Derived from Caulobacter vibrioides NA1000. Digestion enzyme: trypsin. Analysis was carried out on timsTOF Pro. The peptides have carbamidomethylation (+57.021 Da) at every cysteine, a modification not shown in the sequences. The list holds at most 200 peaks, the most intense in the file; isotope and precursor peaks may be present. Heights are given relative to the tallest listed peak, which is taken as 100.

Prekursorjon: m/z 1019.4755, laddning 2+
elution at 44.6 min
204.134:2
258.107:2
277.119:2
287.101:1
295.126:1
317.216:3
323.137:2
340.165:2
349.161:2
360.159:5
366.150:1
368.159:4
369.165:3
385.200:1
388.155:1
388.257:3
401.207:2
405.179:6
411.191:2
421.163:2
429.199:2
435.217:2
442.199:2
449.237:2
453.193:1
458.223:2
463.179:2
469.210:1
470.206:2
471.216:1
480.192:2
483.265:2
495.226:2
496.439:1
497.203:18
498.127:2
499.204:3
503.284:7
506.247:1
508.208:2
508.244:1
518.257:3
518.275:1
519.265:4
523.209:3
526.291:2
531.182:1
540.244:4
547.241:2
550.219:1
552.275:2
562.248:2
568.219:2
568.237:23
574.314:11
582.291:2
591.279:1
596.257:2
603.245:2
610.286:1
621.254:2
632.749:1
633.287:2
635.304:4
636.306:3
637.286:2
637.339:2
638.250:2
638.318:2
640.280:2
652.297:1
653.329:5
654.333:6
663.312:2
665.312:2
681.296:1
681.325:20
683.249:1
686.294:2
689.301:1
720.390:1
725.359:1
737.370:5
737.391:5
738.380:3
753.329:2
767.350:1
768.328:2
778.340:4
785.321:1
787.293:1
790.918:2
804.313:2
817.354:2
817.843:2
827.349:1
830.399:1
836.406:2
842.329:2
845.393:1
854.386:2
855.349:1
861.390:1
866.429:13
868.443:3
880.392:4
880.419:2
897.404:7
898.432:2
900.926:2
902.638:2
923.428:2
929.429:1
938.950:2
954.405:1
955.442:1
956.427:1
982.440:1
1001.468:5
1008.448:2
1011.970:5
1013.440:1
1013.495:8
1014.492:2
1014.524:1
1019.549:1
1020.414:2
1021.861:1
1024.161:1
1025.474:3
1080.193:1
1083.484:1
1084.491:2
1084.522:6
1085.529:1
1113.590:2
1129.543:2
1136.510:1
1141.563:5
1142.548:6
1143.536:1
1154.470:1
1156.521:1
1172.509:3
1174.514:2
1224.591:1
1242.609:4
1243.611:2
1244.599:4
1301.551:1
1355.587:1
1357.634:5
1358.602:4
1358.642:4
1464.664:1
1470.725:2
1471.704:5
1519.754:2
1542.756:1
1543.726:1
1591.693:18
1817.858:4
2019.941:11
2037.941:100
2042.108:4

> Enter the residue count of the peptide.
Number of residues: 19.

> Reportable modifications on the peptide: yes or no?
Negative.

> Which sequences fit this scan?
YGFEALDTGAFEYADALGK
Match confidence: 99%

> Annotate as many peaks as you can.
204.134 [y(2)], 258.107 [internal ADA], 317.216 [y(3)], 340.165 [a(3)], 368.159 [b(3)], 388.257 [y(4)], 405.179 [internal GFEA], 429.199 [internal EALD], 469.210 [a(4)], 497.203 [b(4)], 503.284 [y(5)], 540.244 [a(5)], 568.237 [b(5)], 574.314 [y(6)], 653.329 [a(6)], 663.312 [b(6)-H2O], 681.325 [b(6)], 737.391 [y(7)], 778.340 [b(7)-H2O], 866.429 [y(8)], 897.404 [b(8)], 900.926 [y(17)-NH3^2], 929.429 [y(18)-NH3^2], 954.405 [b(9)], 1013.495 [y(9)], 1014.492 [y(9)+i], 1025.474 [b(10)], 1084.522 [y(10)], 1085.529 [y(10)+i], 1141.563 [y(11)], 1172.509 [b(11)], 1224.591 [y(12)-H2O], 1242.609 [y(12)], 1243.611 [y(12)+i], 1301.551 [b(12)], 1357.634 [y(13)], 1358.642 [y(13)+i], 1470.725 [y(14)], 1817.858 [y(17)], 2037.941 [p]

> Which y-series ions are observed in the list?
y2, y3, y4, y5, y6, y7, y8, y9, y10, y11, y12, y13, y14 and y17.